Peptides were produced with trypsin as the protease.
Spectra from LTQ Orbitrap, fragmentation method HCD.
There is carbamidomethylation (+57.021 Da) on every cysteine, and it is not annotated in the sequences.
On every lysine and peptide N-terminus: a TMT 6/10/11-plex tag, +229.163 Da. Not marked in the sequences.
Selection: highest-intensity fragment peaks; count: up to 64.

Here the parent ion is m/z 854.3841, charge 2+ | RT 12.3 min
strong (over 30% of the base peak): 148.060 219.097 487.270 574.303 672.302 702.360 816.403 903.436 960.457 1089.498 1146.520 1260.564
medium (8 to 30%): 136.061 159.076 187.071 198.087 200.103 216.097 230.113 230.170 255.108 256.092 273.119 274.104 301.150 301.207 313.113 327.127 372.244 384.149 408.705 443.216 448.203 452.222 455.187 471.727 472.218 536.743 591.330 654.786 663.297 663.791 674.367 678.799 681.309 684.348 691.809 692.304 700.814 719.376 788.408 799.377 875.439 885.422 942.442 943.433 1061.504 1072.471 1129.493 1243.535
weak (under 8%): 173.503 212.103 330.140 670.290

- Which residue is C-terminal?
  E, glutamate.

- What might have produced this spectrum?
  AADSQNSGEGNTGAAE
Certainty: 99%

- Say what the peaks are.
  148.060 = y1, 159.076 = internal TG, 187.071 = internal AD, 198.087 = internal SQ-H2O, 200.103 = internal GAA, 212.103 = internal TGA-H2O, 216.097 = internal SQ, 219.097 = y2, 230.113 = internal TGA, 230.170 = tag ion, 255.108 = internal GNT-H2O, 256.092 = internal ADS-H2O, 273.119 = internal GNT, 274.104 = internal ADS, 301.150 = internal TGAA, 301.207 = b1, 330.140 = internal SQN, 372.244 = b2, 448.203 = y5, 487.270 = b3, 574.303 = b4, 674.367 = a5, 684.348 = b5-H2O, 702.360 = b5, 788.408 = a6, 799.377 = b6-NH3, 816.403 = b6, 875.439 = a7, 885.422 = b7-H2O, 903.436 = b7, 942.442 = b8-H2O, 943.433 = b8-NH3, 960.457 = b8, 1061.504 = a9, 1072.471 = b9-NH3, 1089.498 = b9, 1129.493 = b10-NH3, 1146.520 = b10, 1243.535 = b11-NH3, 1260.564 = b11

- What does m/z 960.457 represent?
  m/z 960.457 = b8; the first 8 residues (AADSQNSG), charge 1+.

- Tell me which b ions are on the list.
  b1, b2, b3, b4, b5, b6, b7, b8, b9, b10 and b11.